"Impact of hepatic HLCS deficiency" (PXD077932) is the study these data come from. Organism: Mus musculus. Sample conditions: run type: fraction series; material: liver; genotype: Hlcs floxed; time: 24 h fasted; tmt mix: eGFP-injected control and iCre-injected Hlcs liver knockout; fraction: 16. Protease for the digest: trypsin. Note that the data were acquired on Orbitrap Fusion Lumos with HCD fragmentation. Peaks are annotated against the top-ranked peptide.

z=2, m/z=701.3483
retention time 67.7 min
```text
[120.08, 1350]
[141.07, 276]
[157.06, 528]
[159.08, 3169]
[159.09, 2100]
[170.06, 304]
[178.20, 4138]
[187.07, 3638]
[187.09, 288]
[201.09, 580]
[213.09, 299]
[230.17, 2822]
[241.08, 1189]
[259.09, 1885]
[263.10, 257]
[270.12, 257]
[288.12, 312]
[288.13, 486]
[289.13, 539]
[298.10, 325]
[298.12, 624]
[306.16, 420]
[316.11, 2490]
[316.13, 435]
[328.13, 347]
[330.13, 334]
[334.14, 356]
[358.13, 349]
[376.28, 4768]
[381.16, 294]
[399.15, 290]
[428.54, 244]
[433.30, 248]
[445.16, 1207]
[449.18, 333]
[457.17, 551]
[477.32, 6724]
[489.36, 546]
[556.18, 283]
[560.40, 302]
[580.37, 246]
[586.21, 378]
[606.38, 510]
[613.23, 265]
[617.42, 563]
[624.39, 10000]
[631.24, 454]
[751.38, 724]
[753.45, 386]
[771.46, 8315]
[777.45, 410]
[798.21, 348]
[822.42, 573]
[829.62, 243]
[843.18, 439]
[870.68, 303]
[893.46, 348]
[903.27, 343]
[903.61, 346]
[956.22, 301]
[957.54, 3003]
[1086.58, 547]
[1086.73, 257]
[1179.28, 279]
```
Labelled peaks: 376.28: y1, 477.32: y2, 624.39: y3, 771.46: y4, 957.54: y5, 1086.58: y6, 187.07: b2, 316.11: b3, 445.16: b4, 631.24: b5, 606.38: y3-H2O, 753.45: y4-H2O, 298.10: b3-H2O, 613.23: b5-H2O, 159.08: a2, 288.12: a3, 201.09: AE internal, 241.08: EE-H2O internal, 259.09: EE internal, 288.13: EW-CO internal, 298.12: EW-H2O internal, 316.13: EW internal, 330.13: AEE internal, 120.08: immonium F, 159.09: immonium W, 230.17: tag ion
Proposed peptides:
- DAEEWFFTK[TMT6plex] [99%]
Cleavages seen: 7 of 8 | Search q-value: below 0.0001